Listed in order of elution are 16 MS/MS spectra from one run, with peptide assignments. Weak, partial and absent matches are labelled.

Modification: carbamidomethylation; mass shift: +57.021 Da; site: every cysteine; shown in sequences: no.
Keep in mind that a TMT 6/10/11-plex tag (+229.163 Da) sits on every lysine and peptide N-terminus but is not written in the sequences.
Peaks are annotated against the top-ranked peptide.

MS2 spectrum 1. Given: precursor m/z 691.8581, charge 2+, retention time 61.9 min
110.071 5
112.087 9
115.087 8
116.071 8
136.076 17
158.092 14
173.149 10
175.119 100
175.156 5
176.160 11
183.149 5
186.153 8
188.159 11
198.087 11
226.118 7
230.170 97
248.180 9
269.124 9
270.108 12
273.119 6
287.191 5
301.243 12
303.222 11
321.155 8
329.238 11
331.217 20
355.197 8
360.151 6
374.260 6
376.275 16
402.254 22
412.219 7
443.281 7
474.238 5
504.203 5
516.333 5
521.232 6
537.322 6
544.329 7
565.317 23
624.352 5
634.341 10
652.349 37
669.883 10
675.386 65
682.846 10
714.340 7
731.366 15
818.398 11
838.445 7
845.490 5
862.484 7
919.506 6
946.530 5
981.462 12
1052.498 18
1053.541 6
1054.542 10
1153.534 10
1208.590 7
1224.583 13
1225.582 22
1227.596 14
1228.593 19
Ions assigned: y1 = 175.119 | y5 = 521.232 | y7 = 731.366 | y8 = 818.398 | y9 = 981.462 | y10 = 1052.498 | b1 = 331.217 | b2 = 402.254 | b3 = 565.317 | b4 = 652.349 | b6 = 862.484 | b7 = 919.506 | b10 = 1208.590 | y1-NH3 = 158.092 | y2-NH3 = 273.119 | y3-NH3 = 360.151 | y5-NH3 = 504.203 | y7-NH3 = 714.340 | b4-H2O = 634.341 | a1 = 303.222 | a2 = 374.260 | a3 = 537.322 | a4 = 624.352 | precursor-H2O++ = 682.846 | internal-SPLG = 355.197 | Imm-R-NH3 = 112.087 | Imm-Y = 136.076 | tag ion = 230.170
Suggested sequence: TAYSPLGSSDR [99%]
Molecular formula: C56[13C]4H96N15[15N]O21

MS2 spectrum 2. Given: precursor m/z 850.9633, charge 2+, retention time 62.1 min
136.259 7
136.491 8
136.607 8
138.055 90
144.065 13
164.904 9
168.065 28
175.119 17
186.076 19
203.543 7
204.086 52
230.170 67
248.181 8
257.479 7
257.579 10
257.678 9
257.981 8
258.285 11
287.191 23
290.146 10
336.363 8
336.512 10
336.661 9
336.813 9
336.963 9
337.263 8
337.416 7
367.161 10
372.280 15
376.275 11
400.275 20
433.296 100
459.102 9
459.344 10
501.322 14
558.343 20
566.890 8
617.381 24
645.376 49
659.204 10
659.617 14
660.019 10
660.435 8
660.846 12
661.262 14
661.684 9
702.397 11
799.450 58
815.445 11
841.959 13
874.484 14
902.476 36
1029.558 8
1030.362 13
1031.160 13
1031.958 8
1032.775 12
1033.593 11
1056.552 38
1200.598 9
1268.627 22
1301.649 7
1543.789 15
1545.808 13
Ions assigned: y1 = 376.275 | y2 = 433.296 | y5 = 702.397 | y6 = 799.450 | y11 = 1200.598 | y12 = 1301.649 | b1 = 287.191 | b2 = 400.275 | b3 = 501.322 | b4 = 558.343 | b5 = 645.376 | b7 = 815.445 | b8 = 902.476 | b10 = 1056.552 | b12 = 1268.627 | a2 = 372.280 | a5 = 617.381 | a8 = 874.484 | precursor-H2O++ = 841.959 | internal-PGPD = 367.161 | tag ion = 230.170
Suggested sequence: GLTGSP[Oxidation]GSPGPDGK [70%]

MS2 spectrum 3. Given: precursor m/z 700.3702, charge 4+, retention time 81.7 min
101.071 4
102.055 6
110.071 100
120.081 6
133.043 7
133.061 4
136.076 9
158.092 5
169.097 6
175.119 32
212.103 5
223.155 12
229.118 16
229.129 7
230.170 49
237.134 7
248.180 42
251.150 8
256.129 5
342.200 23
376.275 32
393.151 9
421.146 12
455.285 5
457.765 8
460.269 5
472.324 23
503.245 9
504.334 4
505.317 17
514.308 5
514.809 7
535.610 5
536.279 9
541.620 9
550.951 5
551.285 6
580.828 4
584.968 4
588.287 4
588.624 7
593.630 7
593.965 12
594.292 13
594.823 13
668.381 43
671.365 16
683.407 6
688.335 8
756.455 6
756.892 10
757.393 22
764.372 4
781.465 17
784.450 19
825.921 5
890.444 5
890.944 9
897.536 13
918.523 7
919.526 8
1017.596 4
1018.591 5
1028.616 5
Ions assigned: y1 = 376.275 | y2 = 505.317 | y3 = 668.381 | y4 = 781.465 | y5 = 918.523 | y6 = 1017.596 | y10++ = 756.892 | b2++ = 251.150 | b6++ = 457.765 | b7++ = 514.308 | b11++ = 757.393 | b12++ = 825.921 | b12+++ = 550.951 | b13++ = 890.444 | b13+++ = 593.965 | Imm-Q = 101.071 | Imm-E = 102.055 | Imm-H = 110.071 | Imm-C(cam) = 133.043 | Imm-Y = 136.076 | tag ion = 230.170 | b7++ 13C = 514.809 | b12+++ 13C = 551.285 | b13++ 13C = 890.944 | y5 13C = 919.526 | y6 13C = 1018.591
Suggested sequence: DRTQIAICPNN[Deamidated]HEVHIYEK as its M+2 isotope [50%]; else DRTQIAICPN[Deamidated]NHEVHIYEK as its M+2 isotope [40%]

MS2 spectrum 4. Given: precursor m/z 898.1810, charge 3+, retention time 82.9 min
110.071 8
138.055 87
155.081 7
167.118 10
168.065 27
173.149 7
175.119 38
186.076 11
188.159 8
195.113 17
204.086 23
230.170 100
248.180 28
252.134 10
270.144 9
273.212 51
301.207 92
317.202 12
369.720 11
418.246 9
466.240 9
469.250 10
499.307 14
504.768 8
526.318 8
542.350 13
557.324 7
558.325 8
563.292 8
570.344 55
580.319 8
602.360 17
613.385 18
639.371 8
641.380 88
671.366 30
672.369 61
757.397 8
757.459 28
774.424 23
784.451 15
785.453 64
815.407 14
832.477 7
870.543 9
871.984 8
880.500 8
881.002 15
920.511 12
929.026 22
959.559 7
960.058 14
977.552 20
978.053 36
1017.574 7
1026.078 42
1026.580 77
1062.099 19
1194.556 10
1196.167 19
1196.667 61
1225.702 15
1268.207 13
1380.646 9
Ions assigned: y1 = 175.119 | y5 = 580.319 | y7 = 774.424 | y12 = 1225.702 | y17++ = 880.500 | y18++ = 929.026 | y19++ = 977.552 | y20++ = 1026.078 | y24++ = 1196.167 | b1 = 301.207 | b3 = 499.307 | b4 = 570.344 | b5 = 641.380 | b18++ = 959.559 | y4-NH3 = 466.240 | y5-NH3 = 563.292 | y7-NH3 = 757.397 | y17-NH3++ = 871.984 | y18-NH3++ = 920.511 | y20-NH3++ = 1017.574 | a1 = 273.212 | a4 = 542.350 | a5 = 613.385 | internal-PTA-H2O = 252.134 | internal-PTA = 270.144 | tag ion = 230.170 | y17++ 13C = 881.002 | b18++ 13C = 960.058 | y19++ 13C = 978.053 | y20++ 13C = 1026.580 | y24++ 13C = 1196.667
Suggested sequence: APTAAPPPPPPSRPGVVVPPPPPNR as its M+1 isotope [90%]
Molecular formula: C122[13C]4H200N33[15N]O31

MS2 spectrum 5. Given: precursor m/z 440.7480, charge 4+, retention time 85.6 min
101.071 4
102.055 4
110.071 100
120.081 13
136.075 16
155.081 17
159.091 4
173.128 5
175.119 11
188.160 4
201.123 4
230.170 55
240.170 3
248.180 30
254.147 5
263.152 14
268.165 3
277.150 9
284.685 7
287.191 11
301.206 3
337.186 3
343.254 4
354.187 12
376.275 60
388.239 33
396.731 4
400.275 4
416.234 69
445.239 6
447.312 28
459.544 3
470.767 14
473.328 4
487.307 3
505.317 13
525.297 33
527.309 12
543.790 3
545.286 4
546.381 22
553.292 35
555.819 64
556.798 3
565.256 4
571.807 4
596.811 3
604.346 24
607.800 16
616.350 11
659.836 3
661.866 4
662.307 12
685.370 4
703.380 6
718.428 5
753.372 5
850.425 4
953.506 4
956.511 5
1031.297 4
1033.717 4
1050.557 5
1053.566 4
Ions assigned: y1 = 376.275 | y2 = 447.312 | y3 = 546.381 | y7++ = 470.767 | y8++ = 527.309 | y9++ = 555.819 | y10++ = 604.346 | b1 = 287.191 | b2 = 416.234 | b3 = 553.292 | b3++ = 277.150 | b5++ = 354.187 | b10++ = 607.800 | b7-H2O++ = 445.239 | a2 = 388.239 | a3 = 525.297 | internal-PG = 155.081 | internal-LS-CO = 173.128 | internal-LS = 201.123 | internal-PGL = 268.165 | Imm-E = 102.055 | Imm-H = 110.071 | tag ion = 230.170
Suggested sequence: GEHPGLSIGDVAK, carrying a sodium ion in place of a proton (+21.982 Da) at an undetermined site [90%]

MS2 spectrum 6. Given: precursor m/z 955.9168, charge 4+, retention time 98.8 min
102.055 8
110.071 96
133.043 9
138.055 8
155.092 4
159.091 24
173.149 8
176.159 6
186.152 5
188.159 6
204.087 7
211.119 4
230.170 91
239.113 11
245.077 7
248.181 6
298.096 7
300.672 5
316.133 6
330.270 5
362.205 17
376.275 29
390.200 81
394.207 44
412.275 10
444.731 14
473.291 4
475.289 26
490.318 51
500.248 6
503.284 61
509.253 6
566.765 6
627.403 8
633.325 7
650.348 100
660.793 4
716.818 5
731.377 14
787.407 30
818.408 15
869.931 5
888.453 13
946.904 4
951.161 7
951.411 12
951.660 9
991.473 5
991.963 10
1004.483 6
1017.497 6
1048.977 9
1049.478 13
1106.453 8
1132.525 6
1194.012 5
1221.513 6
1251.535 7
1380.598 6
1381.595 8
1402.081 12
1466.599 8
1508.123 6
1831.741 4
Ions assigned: y1 = 376.275 | y2 = 490.318 | y3 = 650.348 | y4 = 787.407 | y4++ = 394.207 | y5 = 888.453 | y5++ = 444.731 | y6 = 1017.497 | y6++ = 509.253 | y7 = 1132.525 | y7++ = 566.765 | y10++ = 716.818 | b1 = 390.200 | b2 = 503.284 | b4 = 731.377 | b5 = 818.408 | b6 = 1004.483 | b9 = 1380.598 | b13++ = 1048.977 | y2-NH3 = 473.291 | y3-NH3 = 633.325 | y6-H2O++ = 500.248 | a1 = 362.205 | a2 = 475.289 | internal-TH-CO = 211.119 | internal-TH = 239.113 | internal-ED = 245.077 | internal-HC = 298.096 | internal-PMS = 316.133 | Imm-E = 102.055 | Imm-H = 110.071 | Imm-C(cam) = 133.043 | Imm-W = 159.091 | tag ion = 230.170 | b13++ 13C = 1049.478 | b9 13C = 1381.595
Suggested sequence: CIPMSWTCDKEDDCENGEDETHCNK as its M+3 isotope [90%]; else CIPMSWTCDKEDDCEN[Deamidated]GEDETHCNK as its M+2 isotope [10%]
Deamidation and a 13C precursor both add about 1 Da.
Molecular formula: C146[13C]12H244N39[15N]3O57S5

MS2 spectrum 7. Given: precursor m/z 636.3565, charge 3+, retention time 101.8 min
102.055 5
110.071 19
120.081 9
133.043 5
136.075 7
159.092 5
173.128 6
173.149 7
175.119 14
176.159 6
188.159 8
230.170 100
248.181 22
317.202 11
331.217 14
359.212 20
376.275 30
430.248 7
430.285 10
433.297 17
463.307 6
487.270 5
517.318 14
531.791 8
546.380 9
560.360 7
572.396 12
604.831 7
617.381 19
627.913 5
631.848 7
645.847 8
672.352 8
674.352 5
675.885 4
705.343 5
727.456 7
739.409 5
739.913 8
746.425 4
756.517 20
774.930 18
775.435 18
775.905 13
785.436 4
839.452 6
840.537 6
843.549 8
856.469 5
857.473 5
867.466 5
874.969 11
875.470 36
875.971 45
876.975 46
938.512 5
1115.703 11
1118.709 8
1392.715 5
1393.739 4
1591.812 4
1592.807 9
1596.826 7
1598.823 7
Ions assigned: y1 = 376.275 | y2 = 463.307 | y3 = 560.360 | y4 = 617.381 | y6 = 867.466 | y7 = 938.512 | y14++ = 739.409 | y15++ = 774.930 | b1 = 359.212 | b2 = 430.248 | b3 = 487.270 | b6 = 672.352 | b7 = 785.436 | b8 = 856.469 | a1 = 331.217 | Imm-E = 102.055 | tag ion = 230.170 | y14++ 13C = 739.913 | y15++ 13C = 775.435 | b8 13C = 857.473
Suggested sequence: EAGAGGLAIAVEGPSK, carrying a sodium ion in place of a proton (+21.982 Da) at an undetermined site [90%]

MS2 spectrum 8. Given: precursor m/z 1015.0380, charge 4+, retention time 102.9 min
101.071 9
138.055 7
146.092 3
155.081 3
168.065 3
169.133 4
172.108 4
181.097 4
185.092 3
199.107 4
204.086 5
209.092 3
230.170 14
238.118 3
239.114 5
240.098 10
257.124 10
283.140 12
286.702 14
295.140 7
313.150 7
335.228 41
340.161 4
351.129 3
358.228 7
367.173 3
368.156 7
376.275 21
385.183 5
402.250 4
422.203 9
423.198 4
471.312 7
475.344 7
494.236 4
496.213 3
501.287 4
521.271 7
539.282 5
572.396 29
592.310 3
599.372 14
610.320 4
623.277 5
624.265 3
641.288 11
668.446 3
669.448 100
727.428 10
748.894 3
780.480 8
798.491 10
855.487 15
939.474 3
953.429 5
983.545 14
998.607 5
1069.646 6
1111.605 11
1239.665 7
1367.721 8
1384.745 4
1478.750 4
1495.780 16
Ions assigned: y1 = 376.275 | y2 = 475.344 | y3 = 572.396 | y3++ = 286.702 | y4 = 669.448 | y4++ = 335.228 | y5 = 798.491 | y7 = 998.607 | y8 = 1069.646 | b1 = 358.228 | b2 = 471.312 | b3 = 599.372 | b4 = 727.428 | b5 = 855.487 | b6 = 983.545 | b7 = 1111.605 | b8 = 1239.665 | b9 = 1367.721 | b10 = 1495.780 | y5-H2O = 780.480 | b10-NH3 = 1478.750 | internal-PG = 155.081 | internal-PT-H2O = 181.097 | internal-PS = 185.092 | internal-PT = 199.107 | internal-QQ = 257.124 | internal-QPG = 283.140 | internal-PSQ-H2O = 295.140 | internal-PSQ = 313.150 | internal-PGQG = 340.161 | internal-QQQ = 385.183 | internal-PSGPTV = 539.282 | Imm-Q = 101.071 | tag ion = 230.170
Suggested sequence: QLQQQQQQQQPGQGTAEPSQPSGPTVASLEPPVK as its M+2 isotope [98%]
Molecular formula: C168[13C]8H286N48[15N]2O59

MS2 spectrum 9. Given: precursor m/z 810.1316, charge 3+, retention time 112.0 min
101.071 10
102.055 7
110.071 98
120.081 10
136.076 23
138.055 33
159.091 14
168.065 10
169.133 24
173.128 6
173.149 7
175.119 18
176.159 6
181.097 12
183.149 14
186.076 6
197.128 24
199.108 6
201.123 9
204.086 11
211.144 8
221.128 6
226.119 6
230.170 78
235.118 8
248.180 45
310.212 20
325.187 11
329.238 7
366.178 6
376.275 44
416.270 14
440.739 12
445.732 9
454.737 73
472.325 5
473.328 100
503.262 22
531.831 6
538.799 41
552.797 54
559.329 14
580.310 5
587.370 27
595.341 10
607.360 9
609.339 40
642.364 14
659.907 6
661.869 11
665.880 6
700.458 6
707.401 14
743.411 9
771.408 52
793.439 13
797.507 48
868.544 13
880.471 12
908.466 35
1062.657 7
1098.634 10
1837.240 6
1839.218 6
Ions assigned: no assignments
Suggested sequence: none found

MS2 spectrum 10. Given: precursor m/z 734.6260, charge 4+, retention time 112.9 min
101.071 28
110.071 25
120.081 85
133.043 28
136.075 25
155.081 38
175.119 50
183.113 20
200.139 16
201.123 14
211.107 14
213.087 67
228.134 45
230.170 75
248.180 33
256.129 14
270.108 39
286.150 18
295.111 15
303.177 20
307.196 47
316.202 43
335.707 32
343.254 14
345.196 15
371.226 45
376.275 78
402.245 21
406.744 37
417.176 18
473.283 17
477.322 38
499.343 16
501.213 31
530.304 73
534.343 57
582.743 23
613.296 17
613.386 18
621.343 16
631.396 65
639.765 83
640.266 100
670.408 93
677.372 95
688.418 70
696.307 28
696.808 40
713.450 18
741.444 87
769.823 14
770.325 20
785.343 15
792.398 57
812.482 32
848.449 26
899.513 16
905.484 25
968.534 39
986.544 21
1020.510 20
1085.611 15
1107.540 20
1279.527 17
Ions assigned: y1 = 175.119 | y2 = 303.177 | y3 = 402.245 | y4 = 473.283 | y5 = 530.304 | y6 = 677.372 | y7 = 792.398 | y8 = 905.484 | y9 = 1020.510 | y10 = 1107.540 | b1 = 343.254 | b3 = 499.343 | b5 = 613.386 | b6 = 670.408 | b7 = 741.444 | b8 = 812.482 | b9 = 899.513 | b10 = 986.544 | b11 = 1085.611 | y2-NH3 = 286.150 | b10-H2O = 968.534 | a7 = 713.450 | internal-GAV = 228.134 | Imm-Q = 101.071 | Imm-F = 120.081 | tag ion = 230.170
Suggested sequence: IGVGGGAASSVQVQGDNTSDLDFGAVQR as its M+1 isotope [98%]
Molecular formula: C120[13C]4H201N36[15N]O45

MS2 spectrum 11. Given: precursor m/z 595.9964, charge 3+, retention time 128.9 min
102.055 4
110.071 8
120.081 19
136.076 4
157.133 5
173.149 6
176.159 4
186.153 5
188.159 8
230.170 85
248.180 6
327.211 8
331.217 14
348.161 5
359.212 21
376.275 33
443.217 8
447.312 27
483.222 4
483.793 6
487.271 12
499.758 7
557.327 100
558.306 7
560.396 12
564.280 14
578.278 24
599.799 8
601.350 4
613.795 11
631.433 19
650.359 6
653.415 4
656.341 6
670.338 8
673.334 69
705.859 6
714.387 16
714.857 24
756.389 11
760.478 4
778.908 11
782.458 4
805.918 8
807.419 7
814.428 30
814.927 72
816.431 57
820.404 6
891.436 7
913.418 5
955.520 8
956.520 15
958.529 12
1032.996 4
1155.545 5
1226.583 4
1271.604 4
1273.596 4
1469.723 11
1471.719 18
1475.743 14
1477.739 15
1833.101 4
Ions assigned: y1 = 376.275 | y2 = 447.312 | y3 = 560.396 | y4 = 631.433 | y5 = 782.458 | y7++ = 483.793 | y8++ = 557.327 | y10++ = 650.359 | y11++ = 714.387 | b1 = 359.212 | b2 = 487.271 | b3 = 558.306 | b4 = 673.334 | b5 = 820.404 | b6 = 891.436 | b8 = 1155.545 | b9 = 1226.583 | a1 = 331.217 | internal-FAIE[Cation:Na] = 483.222 | Imm-E = 102.055 | Imm-F = 120.081 | tag ion = 230.170
Suggested sequence: EQADFAIEALAK plus a sodium ion in place of a proton (+21.982 Da), site not determined [75%]; else EQADFALEALAK with a sodium ion in place of a proton (+21.982 Da) (unlocalised) [15%]
These differ only by I and L, which have the same mass.

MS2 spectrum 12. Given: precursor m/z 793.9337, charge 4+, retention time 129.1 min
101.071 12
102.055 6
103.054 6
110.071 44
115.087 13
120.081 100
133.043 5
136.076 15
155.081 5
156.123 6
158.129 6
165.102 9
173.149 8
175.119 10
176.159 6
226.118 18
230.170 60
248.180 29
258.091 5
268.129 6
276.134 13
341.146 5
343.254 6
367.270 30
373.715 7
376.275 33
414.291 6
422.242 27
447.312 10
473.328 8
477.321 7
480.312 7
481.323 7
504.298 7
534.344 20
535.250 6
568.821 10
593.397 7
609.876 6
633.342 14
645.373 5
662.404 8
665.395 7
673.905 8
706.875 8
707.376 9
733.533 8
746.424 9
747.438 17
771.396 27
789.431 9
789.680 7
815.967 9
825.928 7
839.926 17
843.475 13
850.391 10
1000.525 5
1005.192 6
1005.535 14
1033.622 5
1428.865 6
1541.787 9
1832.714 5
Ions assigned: y1 = 376.275 | y2 = 733.533 | y2++ = 367.270 | y4++ = 481.323 | y6++ = 609.876 | y7++ = 673.905 | y8++ = 747.438 | y9++ = 815.967 | b4++ = 504.298 | b5++ = 568.821 | b6++ = 633.342 | b7++ = 706.875 | b8 = 1541.787 | b8++ = 771.396 | b9++ = 839.926 | y7-NH3++ = 665.395 | precursor-NH3++++ = 789.431 | internal-FQ = 276.134 | Imm-Q = 101.071 | Imm-E = 102.055 | Imm-H = 110.071 | Imm-F = 120.081 | Imm-Y = 136.076 | tag ion = 230.170 | b7++ 13C = 707.376 | precursor-NH3++++ 13C = 789.680
Suggested sequence: EKYQEEFEHFQQELDKK as its M+1 isotope [99%]
Molecular formula: C133[13C]16H227N29[15N]4O42

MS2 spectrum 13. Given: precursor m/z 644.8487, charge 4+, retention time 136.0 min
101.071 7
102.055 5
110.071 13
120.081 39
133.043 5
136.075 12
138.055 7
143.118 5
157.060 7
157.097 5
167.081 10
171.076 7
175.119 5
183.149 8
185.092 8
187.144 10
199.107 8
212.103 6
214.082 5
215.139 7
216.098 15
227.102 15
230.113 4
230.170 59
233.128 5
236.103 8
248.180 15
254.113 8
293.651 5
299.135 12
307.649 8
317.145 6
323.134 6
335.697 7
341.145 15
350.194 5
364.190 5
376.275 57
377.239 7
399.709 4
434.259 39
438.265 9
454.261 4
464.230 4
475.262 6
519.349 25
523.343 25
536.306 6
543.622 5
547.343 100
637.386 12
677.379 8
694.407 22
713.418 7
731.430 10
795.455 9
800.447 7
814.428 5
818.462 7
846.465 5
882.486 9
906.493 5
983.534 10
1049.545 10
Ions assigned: y1 = 376.275 | y2 = 523.343 | y3 = 637.386 | y4 = 694.407 | y5 = 795.455 | y6 = 882.486 | y7 = 983.534 | b1 = 377.239 | b2 = 434.259 | b3 = 547.343 | b5 = 731.430 | b6 = 818.462 | b9 = 1049.545 | y4-NH3 = 677.379 | b5-H2O = 713.418 | b6-H2O = 800.447 | a3 = 519.349 | internal-PS-CO = 157.097 | internal-PS-H2O = 167.081 | internal-PS = 185.092 | internal-TL-CO = 187.144 | internal-QT-H2O = 212.103 | internal-TL = 215.139 | internal-SQ = 216.098 | internal-QT = 230.113 | internal-SQT-H2O = 299.135 | internal-SQT = 317.145 | Imm-Q = 101.071 | Imm-F = 120.081 | tag ion = 230.170
Suggested sequence: FGIPSSSSGLSQTLTSTGNFK as its M+2 isotope [70%]; else FGIPSSSSGLSQ[Deamidated]TLTSTGNFK as its M+1 isotope [30%]
Deamidation and a 13C precursor both add about 1 Da.

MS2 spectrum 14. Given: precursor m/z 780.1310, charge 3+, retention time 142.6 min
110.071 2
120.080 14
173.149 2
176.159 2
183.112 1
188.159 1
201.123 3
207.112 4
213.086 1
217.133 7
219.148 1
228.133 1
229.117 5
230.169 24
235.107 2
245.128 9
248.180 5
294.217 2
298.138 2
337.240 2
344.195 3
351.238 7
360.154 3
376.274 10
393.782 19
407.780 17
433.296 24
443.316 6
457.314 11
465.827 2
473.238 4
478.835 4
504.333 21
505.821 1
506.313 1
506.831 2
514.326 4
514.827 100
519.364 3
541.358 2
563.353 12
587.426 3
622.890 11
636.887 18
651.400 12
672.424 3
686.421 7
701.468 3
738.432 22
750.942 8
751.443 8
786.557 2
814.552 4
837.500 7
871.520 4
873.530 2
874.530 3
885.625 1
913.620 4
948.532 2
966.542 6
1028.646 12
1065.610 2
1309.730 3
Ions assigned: y1 = 376.274 | y2 = 433.296 | y3 = 504.333 | y4 = 651.400 | y5 = 738.432 | y6 = 837.500 | y7 = 966.542 | y8 = 1065.610 | y10 = 1309.730 | b1 = 587.426 | b1++ = 294.217 | b2 = 701.468 | b2++ = 351.238 | b3 = 814.552 | b3++ = 407.780 | b4 = 913.620 | b4++ = 457.314 | b5 = 1028.646 | b5++ = 514.827 | b6++ = 563.353 | b7++ = 636.887 | b8++ = 686.421 | b9++ = 750.942 | y7-H2O = 948.532 | b5-H2O++ = 505.821 | b5-NH3++ = 506.313 | a3 = 786.557 | a4 = 885.625 | internal-VE-CO = 201.123 | internal-SF-CO = 207.112 | internal-DP = 213.086 | internal-PF-CO = 217.133 | internal-NL = 228.133 | internal-VE = 229.117 | internal-SF = 235.107 | internal-PF = 245.128 | internal-PFV = 344.195 | internal-DPF = 360.154 | internal-PFVE = 473.238 | Imm-F = 120.080 | tag ion = 230.169 | b9++ 13C = 751.443
Suggested sequence: KNLVDPFVEVSFAGK as its M+1 isotope [99%]
Molecular formula: C101[13C]12H180N21[15N]3O28

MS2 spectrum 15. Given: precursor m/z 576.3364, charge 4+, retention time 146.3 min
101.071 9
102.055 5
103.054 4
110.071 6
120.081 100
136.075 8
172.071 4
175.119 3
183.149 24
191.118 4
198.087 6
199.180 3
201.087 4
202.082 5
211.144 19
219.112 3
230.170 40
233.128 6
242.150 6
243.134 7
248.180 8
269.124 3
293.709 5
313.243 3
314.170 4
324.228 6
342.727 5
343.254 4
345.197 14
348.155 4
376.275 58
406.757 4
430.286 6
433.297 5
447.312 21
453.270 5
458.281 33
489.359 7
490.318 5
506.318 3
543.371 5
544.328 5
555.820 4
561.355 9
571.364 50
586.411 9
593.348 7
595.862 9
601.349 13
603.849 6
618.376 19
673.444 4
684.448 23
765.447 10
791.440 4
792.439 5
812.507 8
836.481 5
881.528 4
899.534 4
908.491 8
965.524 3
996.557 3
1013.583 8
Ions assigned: y1 = 376.275 | y2 = 447.312 | y3 = 561.355 | y4 = 618.376 | y5 = 765.447 | y6 = 836.481 | y7 = 965.524 | b1 = 345.197 | b2 = 458.281 | b3 = 571.364 | b4 = 684.448 | b5 = 812.507 | b6 = 899.534 | b7 = 1013.583 | y3-NH3 = 544.328 | y4-NH3 = 601.349 | b6-H2O = 881.528 | b7-NH3 = 996.557 | a2 = 430.286 | a3 = 543.371 | internal-GN = 172.071 | internal-PL-CO = 183.149 | internal-AF-CO = 191.118 | internal-EA = 201.087 | internal-SN = 202.082 | internal-PL = 211.144 | internal-AF = 219.112 | internal-LQ = 242.150 | internal-LE = 243.134 | internal-LEA = 314.170 | internal-PLL = 324.228 | internal-EAF = 348.155 | internal-PLLE = 453.270 | Imm-Q = 101.071 | Imm-E = 102.055 | Imm-F = 120.081 | tag ion = 230.170
Suggested sequence: DIILQSNPLLEAFGNAK as its M+1 isotope [99%]
Molecular formula: C99[13C]8H175N23[15N]2O30

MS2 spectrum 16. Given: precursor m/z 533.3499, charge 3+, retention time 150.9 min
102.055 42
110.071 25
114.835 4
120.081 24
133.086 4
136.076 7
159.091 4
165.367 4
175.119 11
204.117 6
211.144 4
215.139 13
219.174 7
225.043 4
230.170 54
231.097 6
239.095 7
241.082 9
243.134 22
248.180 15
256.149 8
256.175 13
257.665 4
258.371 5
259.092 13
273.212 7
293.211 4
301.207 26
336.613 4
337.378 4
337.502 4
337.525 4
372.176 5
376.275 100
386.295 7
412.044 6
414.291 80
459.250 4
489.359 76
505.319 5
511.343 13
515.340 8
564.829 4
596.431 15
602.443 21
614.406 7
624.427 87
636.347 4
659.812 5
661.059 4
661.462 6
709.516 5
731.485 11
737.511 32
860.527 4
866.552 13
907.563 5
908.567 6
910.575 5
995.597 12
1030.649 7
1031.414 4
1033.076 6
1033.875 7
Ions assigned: y1 = 376.275 | y2 = 489.359 | y3 = 602.443 | y4 = 731.485 | y5 = 860.527 | b1 = 301.207 | b2 = 414.291 | b3 = 511.343 | b4 = 624.427 | b5 = 737.511 | b6 = 866.552 | b7 = 995.597 | y3-NH3++ = 293.211 | a1 = 273.212 | a2 = 386.295 | a4 = 596.431 | a5 = 709.516 | internal-LP = 211.144 | internal-LE-CO = 215.139 | internal-EE-CO = 231.097 | internal-EE-H2O = 241.082 | internal-LE = 243.134 | internal-EE = 259.092 | internal-LEE = 372.176 | Imm-E = 102.055 | tag ion = 230.170
Suggested sequence: ALPILEELLK as its M+1 isotope [99%]
Molecular formula: C70[13C]8H135N13[15N]2O19

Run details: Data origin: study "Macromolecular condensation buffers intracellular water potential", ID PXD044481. The sample originates from Mus musculus. Primary mouse lung fibroblasts were adapted for two weeks to different temperatures and medium osmolarities to study proteome and phosphoproteome adaptation to changes in water potential. Ten samples (five conditions in duplicate) were TMT-labelled, pooled and fractionated. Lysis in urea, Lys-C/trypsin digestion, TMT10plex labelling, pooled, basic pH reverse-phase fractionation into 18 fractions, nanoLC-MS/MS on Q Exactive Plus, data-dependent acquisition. Conditions of this sample: material: primary lung fibroblasts; tmt channels: control, hypoosmotic, hyperosmotic, low temperature, high temperature (duplicates) mixed in one run. Enzymatic digestion was performed using trypsin. Fragmentation by HCD.